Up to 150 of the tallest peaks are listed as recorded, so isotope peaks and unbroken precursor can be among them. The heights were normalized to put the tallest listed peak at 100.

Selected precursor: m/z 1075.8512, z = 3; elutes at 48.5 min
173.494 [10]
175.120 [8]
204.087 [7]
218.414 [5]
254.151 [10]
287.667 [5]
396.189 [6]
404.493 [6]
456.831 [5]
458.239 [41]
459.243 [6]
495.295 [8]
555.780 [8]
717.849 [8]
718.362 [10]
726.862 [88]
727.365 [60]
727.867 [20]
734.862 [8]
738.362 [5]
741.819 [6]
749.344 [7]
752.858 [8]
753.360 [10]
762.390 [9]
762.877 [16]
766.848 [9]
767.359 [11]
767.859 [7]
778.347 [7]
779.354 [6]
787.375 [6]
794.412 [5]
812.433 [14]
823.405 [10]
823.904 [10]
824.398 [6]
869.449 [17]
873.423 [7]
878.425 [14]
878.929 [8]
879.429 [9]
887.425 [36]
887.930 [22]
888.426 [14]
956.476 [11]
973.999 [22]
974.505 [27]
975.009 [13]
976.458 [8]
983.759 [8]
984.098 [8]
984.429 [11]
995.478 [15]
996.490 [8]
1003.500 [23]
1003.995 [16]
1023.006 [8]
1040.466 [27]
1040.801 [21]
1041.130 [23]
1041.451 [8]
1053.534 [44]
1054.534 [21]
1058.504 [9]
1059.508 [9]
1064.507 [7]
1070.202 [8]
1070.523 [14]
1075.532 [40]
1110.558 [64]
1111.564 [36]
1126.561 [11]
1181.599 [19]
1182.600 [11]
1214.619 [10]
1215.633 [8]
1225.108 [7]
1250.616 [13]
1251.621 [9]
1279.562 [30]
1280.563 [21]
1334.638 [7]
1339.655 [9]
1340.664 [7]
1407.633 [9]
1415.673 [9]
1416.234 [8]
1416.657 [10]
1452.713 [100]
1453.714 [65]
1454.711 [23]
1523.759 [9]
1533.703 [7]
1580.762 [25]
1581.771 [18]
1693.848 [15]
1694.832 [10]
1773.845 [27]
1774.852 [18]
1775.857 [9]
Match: GPSGPP(ox)GP(ox)DGNKGEPGVLGAP(ox)GTAGPSGPSGLPGER - very low, 25%
Observed mass: 3224.532 Da
What each peak is:
- y1, 175.120
- PGV internal, 254.151
- b5, 396.189
- y4, 458.239
- y4 isotope, 459.243
- PGVLGA internal, 495.295
- y12++, 555.780
- y16-H2O++, 717.849
- y16++, 726.862
- y16++ isotope, 727.365
- y16++ 2nd isotope, 727.867
- y17-H2O++, 753.360
- y17++, 762.390
- b17++, 766.848
- y8-H2O, 794.412
- y8, 812.433
- b18++, 823.405
- b18++ isotope, 823.904
- y9, 869.449
- b20-H2O++, 878.425
- b20-H2O++ isotope, 878.929
- b20-H2O++ 2nd isotope, 879.429
- b20++, 887.425
- b20++ isotope, 887.930
- b20++ 2nd isotope, 888.426
- y10, 956.476
- y22++, 973.999
- y22++ isotope, 974.505
- y22++ 2nd isotope, 975.009
- y11, 1053.534
- y11 isotope, 1054.534
- b24++, 1058.504
- y12, 1110.558
- y12 isotope, 1111.564
- y13, 1181.599
- y13 isotope, 1182.600
- b14, 1279.562
- b14 isotope, 1280.563
- y15, 1339.655
- y15 isotope, 1340.664
- y31++, 1415.673
- y16, 1452.713
- y16 isotope, 1453.714
- y16 2nd isotope, 1454.711
- y17, 1523.759
- y18, 1580.762
- y18 isotope, 1581.771
- y19, 1693.848
- b20, 1773.845
- b20 isotope, 1774.852
- b20 2nd isotope, 1775.857

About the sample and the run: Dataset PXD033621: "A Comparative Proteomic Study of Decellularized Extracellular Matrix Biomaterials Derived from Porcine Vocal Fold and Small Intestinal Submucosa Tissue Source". The sample is from Sus scrofa. Conditions of this sample: material: vocal fold; treatment: decellularized. Proteins were digested with trypsin. The data come from Orbitrap Fusion.